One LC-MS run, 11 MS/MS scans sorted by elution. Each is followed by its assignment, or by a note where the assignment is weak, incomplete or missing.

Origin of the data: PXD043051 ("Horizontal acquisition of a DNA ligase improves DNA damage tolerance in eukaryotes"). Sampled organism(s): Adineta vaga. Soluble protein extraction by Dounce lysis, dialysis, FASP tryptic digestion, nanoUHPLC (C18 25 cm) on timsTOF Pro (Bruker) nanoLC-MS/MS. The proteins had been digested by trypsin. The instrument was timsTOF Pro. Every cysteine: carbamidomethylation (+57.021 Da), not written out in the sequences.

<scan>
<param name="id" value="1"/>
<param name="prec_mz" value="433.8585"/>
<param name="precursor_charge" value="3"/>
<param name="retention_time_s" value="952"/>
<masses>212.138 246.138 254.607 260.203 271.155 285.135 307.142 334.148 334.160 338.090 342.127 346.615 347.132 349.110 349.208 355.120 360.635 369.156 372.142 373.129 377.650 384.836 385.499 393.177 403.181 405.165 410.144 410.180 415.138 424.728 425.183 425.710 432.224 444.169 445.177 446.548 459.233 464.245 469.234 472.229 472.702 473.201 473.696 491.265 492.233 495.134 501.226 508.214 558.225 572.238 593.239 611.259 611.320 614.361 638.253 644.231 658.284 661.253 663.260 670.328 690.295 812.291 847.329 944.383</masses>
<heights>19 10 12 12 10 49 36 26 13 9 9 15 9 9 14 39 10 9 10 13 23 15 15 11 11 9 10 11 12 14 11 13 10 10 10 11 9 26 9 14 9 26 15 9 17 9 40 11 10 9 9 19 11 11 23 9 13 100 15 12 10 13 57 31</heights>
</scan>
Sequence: FHAPWCGHCK, 0.99
Modifications: only the fixed ones | Monoisotopic mass: 1298.5437 Da | Error: +7.6 ppm | Matched intensity: 40% | Measured neutral mass: 1298.554 Da
Peak annotations: 285.14 -> b2, 307.14 -> y2, 355.12 -> CGH internal, 444.17 -> PWC internal, 472.70 -> y7^2+, 492.23 -> HAPW internal, 501.23 -> y4, 508.21 -> y8^2+, 638.25 -> PWCGH internal, 644.23 -> y5-NH3, 661.25 -> y5, 847.33 -> y6, 944.38 -> y7

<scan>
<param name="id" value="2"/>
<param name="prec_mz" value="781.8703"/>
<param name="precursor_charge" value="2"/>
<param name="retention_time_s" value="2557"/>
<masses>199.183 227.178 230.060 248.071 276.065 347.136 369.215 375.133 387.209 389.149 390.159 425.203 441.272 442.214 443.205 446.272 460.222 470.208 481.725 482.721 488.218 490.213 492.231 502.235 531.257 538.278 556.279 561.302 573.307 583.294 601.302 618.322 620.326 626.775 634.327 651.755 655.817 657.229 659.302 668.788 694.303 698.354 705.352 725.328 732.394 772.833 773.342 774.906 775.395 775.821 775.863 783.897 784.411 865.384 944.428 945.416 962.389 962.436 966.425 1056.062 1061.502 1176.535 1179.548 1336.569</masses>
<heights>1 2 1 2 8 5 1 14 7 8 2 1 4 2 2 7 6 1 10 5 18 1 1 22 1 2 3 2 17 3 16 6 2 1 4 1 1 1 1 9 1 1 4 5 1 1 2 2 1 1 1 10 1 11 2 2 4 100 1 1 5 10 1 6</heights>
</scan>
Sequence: ILCDVPCSGDGTLR, 0.99
Modifications: only the fixed ones | Monoisotopic mass: 1561.7229 Da | Error: +2.0 ppm | Matched intensity: 80% | Measured neutral mass: 1561.726 Da
Peak annotations: 199.18 -> a2, 227.18 -> b2, 230.06 -> CS-H2O internal, 248.07 -> CS internal, 276.07 -> CD internal, 375.13 -> CDV internal, 387.21 -> b3, 389.15 -> LCD internal, 446.27 -> y4, 481.73 -> y9^2+, 488.22 -> LCDV internal, 502.24 -> b4, 531.26 -> y10^2+, 561.30 -> y5, 573.31 -> a5, 583.29 -> b5-H2O, 601.30 -> b5, 618.32 -> y6, 668.79 -> y12^2+, 698.35 -> b6, 705.35 -> y7, 725.33 -> y13^2+, 865.38 -> y8, 944.43 -> y9-H2O, 945.42 -> b8, 962.44 -> y9, 1061.50 -> y10, 1176.54 -> y11, 1336.57 -> y12

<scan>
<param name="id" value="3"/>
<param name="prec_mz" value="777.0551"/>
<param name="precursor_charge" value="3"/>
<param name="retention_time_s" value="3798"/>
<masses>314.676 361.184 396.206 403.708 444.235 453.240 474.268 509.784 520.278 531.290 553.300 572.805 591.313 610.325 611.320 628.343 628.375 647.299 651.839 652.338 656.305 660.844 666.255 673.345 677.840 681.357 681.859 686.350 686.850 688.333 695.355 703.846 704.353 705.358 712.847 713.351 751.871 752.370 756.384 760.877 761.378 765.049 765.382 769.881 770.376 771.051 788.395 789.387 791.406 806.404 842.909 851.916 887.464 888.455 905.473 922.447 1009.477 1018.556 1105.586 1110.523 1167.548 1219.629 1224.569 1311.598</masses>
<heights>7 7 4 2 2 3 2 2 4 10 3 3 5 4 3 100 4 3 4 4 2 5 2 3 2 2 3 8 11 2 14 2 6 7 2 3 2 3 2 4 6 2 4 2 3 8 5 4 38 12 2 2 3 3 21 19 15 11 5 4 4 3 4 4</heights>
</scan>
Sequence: KDLYANTVLSGGTSMYPGIADR, 0.99
Modifications: none | Monoisotopic mass: 2328.1420 Da | Error: +0.6 ppm | Matched intensity: 87% | Measured neutral mass: 2328.143 Da
Peak annotations: 314.68 -> y6^2+, 361.18 -> y3, 396.21 -> y7^2+, 403.71 -> b7^2+, 444.24 -> b8-H2O^2+, 453.24 -> b8^2+, 474.27 -> y4, 509.78 -> b9^2+, 520.28 -> b4, 531.29 -> y5, 553.30 -> b10^2+, 572.81 -> b11-H2O^2+, 591.31 -> b5, 610.33 -> b12^2+, 611.32 -> y6-NH3, 628.34 -> y6, 647.30 -> y13-H2O^2+, 651.84 -> b13-H2O^2+, 652.34 -> b13-H2O^2+ M+1, 656.31 -> y13^2+, 660.84 -> b13^2+, 688.33 -> b6-NH3, 695.36 -> b14-H2O^2+, 703.85 -> y14-H2O^2+, 705.36 -> b6, 712.85 -> y14^2+, 713.35 -> y14^2+ M+1, 760.88 -> b15-H2O^2+, 761.38 -> b15-H2O^2+ M+1, 769.88 -> b15^2+, 770.38 -> b15^2+ M+1, 771.05 -> prec-H2O^3+, 788.40 -> b7-H2O, 789.39 -> b7-NH3, 791.41 -> y7, 806.40 -> b7, 887.46 -> b8-H2O, 888.46 -> b8-NH3, 905.47 -> b8, 922.45 -> y8, 1009.48 -> y9, 1018.56 -> b9, 1105.59 -> b10, 1110.52 -> y10, 1167.55 -> y11, 1219.63 -> b12, 1224.57 -> y12, 1311.60 -> y13

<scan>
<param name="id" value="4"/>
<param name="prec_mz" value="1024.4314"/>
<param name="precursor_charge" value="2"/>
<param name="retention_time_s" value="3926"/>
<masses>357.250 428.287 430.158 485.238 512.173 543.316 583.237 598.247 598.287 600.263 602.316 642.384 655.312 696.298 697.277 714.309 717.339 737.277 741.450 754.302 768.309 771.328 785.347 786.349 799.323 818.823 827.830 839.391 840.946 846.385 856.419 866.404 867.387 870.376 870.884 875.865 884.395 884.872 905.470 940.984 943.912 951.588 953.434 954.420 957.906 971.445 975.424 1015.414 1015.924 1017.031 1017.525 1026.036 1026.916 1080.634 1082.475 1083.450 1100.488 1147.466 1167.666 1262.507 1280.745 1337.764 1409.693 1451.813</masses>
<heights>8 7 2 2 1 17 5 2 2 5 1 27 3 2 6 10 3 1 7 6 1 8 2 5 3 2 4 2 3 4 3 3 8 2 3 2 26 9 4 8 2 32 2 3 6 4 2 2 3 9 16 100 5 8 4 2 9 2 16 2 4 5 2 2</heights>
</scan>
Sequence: KKEESDEEGDDMGFGLFD, 0.90
Modifications: none | Monoisotopic mass: 2046.8364 Da | Error: +5.8 ppm | Matched intensity: 11% | Measured neutral mass: 2046.848 Da
Peak annotations: 598.29 -> y5, 602.32 -> b5, 655.31 -> y6, 697.28 -> b12^2+, 717.34 -> b6, 786.35 -> y7, 799.32 -> b14^2+, 818.82 -> b15-H2O^2+, 827.83 -> b15^2+, 846.39 -> b7, 875.87 -> b16-NH3^2+, 957.91 -> b17^2+, 975.42 -> b8, 1015.41 -> prec-H2O^2+, 1015.92 -> prec-NH3^2+, 1147.47 -> b10, 1262.51 -> b11

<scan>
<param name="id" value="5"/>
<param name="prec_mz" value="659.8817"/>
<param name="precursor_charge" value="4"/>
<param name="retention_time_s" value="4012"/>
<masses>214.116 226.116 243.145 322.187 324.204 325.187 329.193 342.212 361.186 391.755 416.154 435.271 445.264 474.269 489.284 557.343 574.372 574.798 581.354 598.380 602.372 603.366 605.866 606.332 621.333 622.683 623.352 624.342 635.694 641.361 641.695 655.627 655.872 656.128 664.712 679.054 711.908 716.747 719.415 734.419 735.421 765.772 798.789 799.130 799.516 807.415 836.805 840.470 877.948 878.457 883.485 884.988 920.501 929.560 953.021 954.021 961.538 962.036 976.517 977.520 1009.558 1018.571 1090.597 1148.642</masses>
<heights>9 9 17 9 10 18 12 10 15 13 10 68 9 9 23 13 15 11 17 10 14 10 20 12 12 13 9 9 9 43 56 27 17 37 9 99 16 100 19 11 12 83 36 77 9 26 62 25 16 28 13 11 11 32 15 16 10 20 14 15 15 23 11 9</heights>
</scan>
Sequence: KNVFIIGATNRPDIIDSAILRPGR, 0.50 or KNVFIIGATNRPDILDSAILRPGR, 0.50
The I/L forms fit the peaks equally well.
Measured neutral mass: 2635.498 Da
Peak annotations for the first candidate: 226.12 -> b2-NH3, 243.15 -> b2, 324.20 -> b3-H2O, 325.19 -> b3-NH3, 329.19 -> y3, 342.21 -> b3, 361.19 -> NVF internal, 391.76 -> y7^2+, 435.27 -> y8^2+, 489.28 -> b4, 574.37 -> a5, 581.35 -> y5-NH3, 598.38 -> y5, 602.37 -> b5, 605.87 -> y11^2+, 641.36 -> y18^3+, 641.70 -> y18^3+ M+1, 655.63 -> prec-NH3^4+, 655.87 -> prec-NH3^4+ M+1, 656.13 -> prec-NH3^4+ M+2, 679.05 -> y19^3+, 711.91 -> y13^2+, 716.75 -> y20^3+, 765.77 -> y21^3+, 798.79 -> y22^3+, 799.13 -> y22^3+ M+1, 836.81 -> y23^3+, 953.02 -> y18-NH3^2+, 961.54 -> y18^2+, 962.04 -> y18^2+ M+1, 1009.56 -> y19-NH3^2+

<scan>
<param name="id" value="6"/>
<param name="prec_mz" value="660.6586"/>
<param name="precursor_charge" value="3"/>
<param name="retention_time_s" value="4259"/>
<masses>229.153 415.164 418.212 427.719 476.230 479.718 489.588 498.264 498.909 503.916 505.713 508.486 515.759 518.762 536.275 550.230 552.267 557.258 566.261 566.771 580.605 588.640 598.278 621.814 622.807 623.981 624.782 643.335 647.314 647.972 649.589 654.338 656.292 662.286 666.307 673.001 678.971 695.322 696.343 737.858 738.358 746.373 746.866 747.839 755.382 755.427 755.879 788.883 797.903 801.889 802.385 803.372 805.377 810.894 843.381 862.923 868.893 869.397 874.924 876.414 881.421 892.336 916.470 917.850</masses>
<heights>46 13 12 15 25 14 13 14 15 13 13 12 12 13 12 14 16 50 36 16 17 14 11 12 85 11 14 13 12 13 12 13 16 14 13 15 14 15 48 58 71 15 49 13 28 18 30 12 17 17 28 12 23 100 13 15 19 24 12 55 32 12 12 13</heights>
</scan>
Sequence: RTHNGESVSYLFTQMPL, 0.99
Modifications: none | Monoisotopic mass: 1978.9571 Da | Error: -1.6 ppm | Matched intensity: 48% | Measured neutral mass: 1978.954 Da
Peak annotations: 229.15 -> y2, 557.26 -> b10-H2O^2+, 566.26 -> b10^2+, 622.81 -> b11^2+, 695.32 -> b6, 696.34 -> b12^2+, 737.86 -> b13-H2O^2+, 738.36 -> b13-NH3^2+, 746.87 -> b13^2+, 801.89 -> b14-H2O^2+, 802.39 -> b14-NH3^2+, 810.89 -> b14^2+, 876.41 -> b15^2+, 881.42 -> b8

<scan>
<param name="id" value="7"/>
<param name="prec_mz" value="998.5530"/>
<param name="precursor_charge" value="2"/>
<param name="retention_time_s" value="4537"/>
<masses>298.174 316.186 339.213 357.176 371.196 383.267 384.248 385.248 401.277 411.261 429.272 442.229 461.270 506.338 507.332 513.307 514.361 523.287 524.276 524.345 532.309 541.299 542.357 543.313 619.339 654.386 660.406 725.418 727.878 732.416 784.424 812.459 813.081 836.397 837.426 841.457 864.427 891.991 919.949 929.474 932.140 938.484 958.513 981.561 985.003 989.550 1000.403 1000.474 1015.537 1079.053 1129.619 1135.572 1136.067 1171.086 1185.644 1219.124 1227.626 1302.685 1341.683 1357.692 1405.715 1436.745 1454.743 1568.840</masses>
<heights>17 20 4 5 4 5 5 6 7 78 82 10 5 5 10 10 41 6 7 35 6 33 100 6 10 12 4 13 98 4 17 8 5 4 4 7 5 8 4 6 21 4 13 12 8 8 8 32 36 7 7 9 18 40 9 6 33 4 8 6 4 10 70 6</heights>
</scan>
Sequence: TITLIPGDGIGPEISASVQK, 0.99
Modifications: none | Monoisotopic mass: 1995.0888 Da | Error: +1.3 ppm | Matched intensity: 63% | Measured neutral mass: 1995.091 Da
Peak annotations: 298.17 -> b3-H2O, 316.19 -> b3, 401.28 -> a4, 411.26 -> b4-H2O, 429.27 -> b4, 461.27 -> y4, 514.36 -> a5, 524.35 -> b5-H2O, 532.31 -> y5, 542.36 -> b5, 619.34 -> y6, 727.88 -> y15^2+, 732.42 -> y7, 784.42 -> y16^2+, 958.51 -> y9, 981.56 -> b10, 989.55 -> prec-H2O^2+, 1015.54 -> y10, 1185.64 -> y12, 1357.69 -> y14, 1436.75 -> y15-H2O, 1454.74 -> y15

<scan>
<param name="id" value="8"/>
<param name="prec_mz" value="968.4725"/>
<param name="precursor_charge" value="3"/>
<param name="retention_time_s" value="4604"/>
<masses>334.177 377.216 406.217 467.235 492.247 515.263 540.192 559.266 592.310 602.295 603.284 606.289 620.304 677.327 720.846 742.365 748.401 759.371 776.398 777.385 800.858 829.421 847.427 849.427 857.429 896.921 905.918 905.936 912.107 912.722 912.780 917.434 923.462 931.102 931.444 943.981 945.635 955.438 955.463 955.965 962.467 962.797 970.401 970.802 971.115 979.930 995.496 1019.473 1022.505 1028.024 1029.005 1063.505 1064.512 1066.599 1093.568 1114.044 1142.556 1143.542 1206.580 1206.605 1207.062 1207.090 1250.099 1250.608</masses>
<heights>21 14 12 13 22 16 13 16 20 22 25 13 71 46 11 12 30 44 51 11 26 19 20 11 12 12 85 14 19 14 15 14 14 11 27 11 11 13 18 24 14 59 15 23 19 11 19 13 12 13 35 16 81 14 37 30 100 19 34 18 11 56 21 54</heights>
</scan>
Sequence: IGYASQGVAFVPISGWHGDNMIEPTEK, 0.90
Modifications: none | Monoisotopic mass: 2902.3960 Da | Error: -0.1 ppm | Matched intensity: 69% | Measured neutral mass: 2902.396 Da
Peak annotations: 334.18 -> b3, 492.25 -> b5, 592.31 -> a6, 602.30 -> b6-H2O, 603.28 -> b6-NH3, 620.30 -> b6, 677.33 -> b7, 748.40 -> a8, 759.37 -> b8-NH3, 776.40 -> b8, 800.86 -> y14^2+, 829.42 -> b9-H2O, 847.43 -> b9, 896.92 -> y16-H2O^2+, 905.92 -> y16^2+, 905.94 -> b18-NH3^2+, 955.46 -> y17^2+, 955.97 -> y17^2+ M+1, 962.47 -> prec-H2O^3+, 962.80 -> prec-NH3^3+, 1029.01 -> b20^2+, 1064.51 -> y19^2+, 1093.57 -> b11, 1114.04 -> y20^2+, 1142.56 -> y21^2+, 1206.58 -> y22^2+, 1207.06 -> b23-NH3^2+, 1207.09 -> y22^2+ M+1, 1250.10 -> y23^2+, 1250.61 -> y23^2+ M+1

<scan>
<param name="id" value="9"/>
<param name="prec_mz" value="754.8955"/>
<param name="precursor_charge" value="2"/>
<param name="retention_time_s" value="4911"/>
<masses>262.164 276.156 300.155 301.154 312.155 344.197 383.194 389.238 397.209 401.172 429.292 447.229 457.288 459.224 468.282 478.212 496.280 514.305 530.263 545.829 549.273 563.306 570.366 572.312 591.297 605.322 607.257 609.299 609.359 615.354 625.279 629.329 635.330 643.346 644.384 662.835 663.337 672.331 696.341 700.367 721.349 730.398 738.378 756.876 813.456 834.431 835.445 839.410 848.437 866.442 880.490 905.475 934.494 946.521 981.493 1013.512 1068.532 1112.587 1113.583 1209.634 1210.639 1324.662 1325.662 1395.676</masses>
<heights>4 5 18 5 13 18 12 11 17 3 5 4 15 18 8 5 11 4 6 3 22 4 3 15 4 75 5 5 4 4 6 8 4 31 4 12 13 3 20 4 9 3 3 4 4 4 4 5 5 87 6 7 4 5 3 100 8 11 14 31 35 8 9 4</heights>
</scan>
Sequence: LADPVFIGFCLEK, 0.98
Modifications: only the fixed ones | Monoisotopic mass: 1507.7745 Da | Error: +1.3 ppm | Matched intensity: 77% | Measured neutral mass: 1507.776 Da
Peak annotations: 276.16 -> y2, 300.16 -> b3, 312.16 -> DPV internal, 344.20 -> PVF internal, 383.19 -> ADPV internal, 389.24 -> y3, 397.21 -> b4, 459.22 -> DPVF internal, 468.28 -> a5, 478.21 -> IGFC internal, 496.28 -> b5, 514.31 -> PVFIG internal, 549.27 -> y4, 605.32 -> y10^2+, 615.35 -> a6, 643.35 -> b6, 662.84 -> y11^2+, 663.34 -> y11^2+ M+1, 696.34 -> y5, 813.46 -> b8, 848.44 -> y7-H2O, 866.44 -> y7, 1013.51 -> y8, 1112.59 -> y9, 1113.58 -> y9 M+1, 1209.63 -> y10, 1210.64 -> y10 M+1, 1324.66 -> y11, 1325.66 -> y11 M+1

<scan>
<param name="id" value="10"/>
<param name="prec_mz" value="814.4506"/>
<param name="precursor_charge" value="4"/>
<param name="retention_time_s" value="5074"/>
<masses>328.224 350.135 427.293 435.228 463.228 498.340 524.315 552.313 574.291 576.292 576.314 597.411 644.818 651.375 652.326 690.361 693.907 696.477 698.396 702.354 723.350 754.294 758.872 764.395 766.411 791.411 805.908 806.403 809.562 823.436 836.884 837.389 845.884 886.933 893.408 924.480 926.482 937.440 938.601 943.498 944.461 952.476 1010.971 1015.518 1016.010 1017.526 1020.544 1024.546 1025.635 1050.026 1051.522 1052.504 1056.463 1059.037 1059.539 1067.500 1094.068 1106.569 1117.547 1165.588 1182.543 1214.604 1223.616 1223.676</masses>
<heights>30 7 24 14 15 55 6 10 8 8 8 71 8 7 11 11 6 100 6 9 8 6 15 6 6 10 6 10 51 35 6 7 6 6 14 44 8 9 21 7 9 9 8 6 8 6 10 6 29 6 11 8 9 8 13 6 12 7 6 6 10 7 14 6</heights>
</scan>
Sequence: TILVPNVHQFPGHIACSSASLSEIVVPIIR, 0.45 or TIIVPNVHQFPGHIACSSASLSEIVVPIIR, 0.45
The I/L forms fit the peaks equally well.
Measured neutral mass: 3253.773 Da
Peak annotations for the first candidate: 328.22 -> b3, 427.29 -> b4, 498.34 -> y4, 576.29 -> PNVHQ internal, 597.41 -> y5, 696.48 -> y6, 809.56 -> y7, 938.60 -> y8, 943.50 -> y26^3+, 1015.52 -> b19^2+, 1025.64 -> y9, 1050.03 -> b20-H2O^2+, 1059.04 -> b20^2+, 1059.54 -> b20^2+ M+1, 1106.57 -> b21-H2O^2+, 1214.60 -> b23-H2O^2+, 1223.62 -> b23^2+

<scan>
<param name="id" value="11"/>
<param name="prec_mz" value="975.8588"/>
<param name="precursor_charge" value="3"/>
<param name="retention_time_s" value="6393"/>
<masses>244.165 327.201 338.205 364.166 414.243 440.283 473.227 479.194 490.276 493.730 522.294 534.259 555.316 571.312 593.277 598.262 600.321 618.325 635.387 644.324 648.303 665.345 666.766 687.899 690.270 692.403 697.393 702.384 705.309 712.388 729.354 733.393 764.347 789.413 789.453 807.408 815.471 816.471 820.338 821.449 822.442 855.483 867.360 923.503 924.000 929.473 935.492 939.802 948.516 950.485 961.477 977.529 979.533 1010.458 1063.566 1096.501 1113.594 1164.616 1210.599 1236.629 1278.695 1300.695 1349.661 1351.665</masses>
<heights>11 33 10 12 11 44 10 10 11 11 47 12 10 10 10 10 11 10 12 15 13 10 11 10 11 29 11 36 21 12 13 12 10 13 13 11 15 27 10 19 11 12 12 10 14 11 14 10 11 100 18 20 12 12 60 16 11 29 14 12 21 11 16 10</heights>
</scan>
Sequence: NVLIFDLGGGTFDVSILTIEEGIFEVK, 0.90
Modifications: none | Monoisotopic mass: 2924.5423 Da | Error: +4.2 ppm | Matched intensity: 42% | Measured neutral mass: 2924.555 Da
Peak annotations: 327.20 -> b3, 440.28 -> b4, 473.23 -> TIEE internal, 522.29 -> y4, 635.39 -> y5, 692.40 -> y6, 702.38 -> b6, 815.47 -> b7, 821.45 -> y7, 950.49 -> y8, 1063.57 -> y9, 1164.62 -> y10, 1349.66 -> b13